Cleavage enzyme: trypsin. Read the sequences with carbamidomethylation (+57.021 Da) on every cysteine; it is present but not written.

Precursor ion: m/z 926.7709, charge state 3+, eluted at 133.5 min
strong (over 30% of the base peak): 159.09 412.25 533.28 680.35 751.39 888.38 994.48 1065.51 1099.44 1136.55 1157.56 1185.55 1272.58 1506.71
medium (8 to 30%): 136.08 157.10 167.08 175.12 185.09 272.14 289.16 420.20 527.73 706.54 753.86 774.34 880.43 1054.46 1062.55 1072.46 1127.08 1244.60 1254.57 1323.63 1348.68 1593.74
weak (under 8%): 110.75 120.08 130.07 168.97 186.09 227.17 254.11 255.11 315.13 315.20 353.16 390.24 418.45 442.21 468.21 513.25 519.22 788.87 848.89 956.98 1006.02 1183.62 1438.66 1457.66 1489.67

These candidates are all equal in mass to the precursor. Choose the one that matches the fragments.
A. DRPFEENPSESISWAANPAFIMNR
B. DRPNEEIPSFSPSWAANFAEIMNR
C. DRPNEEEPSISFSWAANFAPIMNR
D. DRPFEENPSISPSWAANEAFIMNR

Chosen: D (DRPFEENPSISPSWAANEAFIMNR).

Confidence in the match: 99%
Peak identities:
* 120.08 = Imm-F
* 157.10 = internal-PS-CO
* 159.09 = Imm-W
* 167.08 = internal-PS-H2O
* 175.12 = y1
* 185.09 = internal-PS
* 186.09 = internal-AN
* 255.11 = b2-NH3
* 272.14 = b2
* 289.16 = y2
* 315.13 = internal-ANE
* 420.20 = y3
* 442.21 = internal-PSWA
* 513.25 = internal-PSWAA
* 527.73 = b9-H2O++
* 533.28 = y4
* 680.35 = y5
* 751.39 = y6
* 753.86 = y13++
* 774.34 = b6
* 788.87 = y14-NH3++
* 848.89 = b15-NH3++
* 880.43 = y7
* 888.38 = b7
* 994.48 = y8
* 1054.46 = b9-H2O
* 1065.51 = y9
* 1072.46 = b9
* 1136.55 = y10
* 1157.56 = a10
* 1185.55 = b10
* 1254.57 = b11-H2O
* 1272.58 = b11
* 1323.63 = y23-NH3++
* 1438.66 = b13-H2O
* 1506.71 = y13
* 1593.74 = y14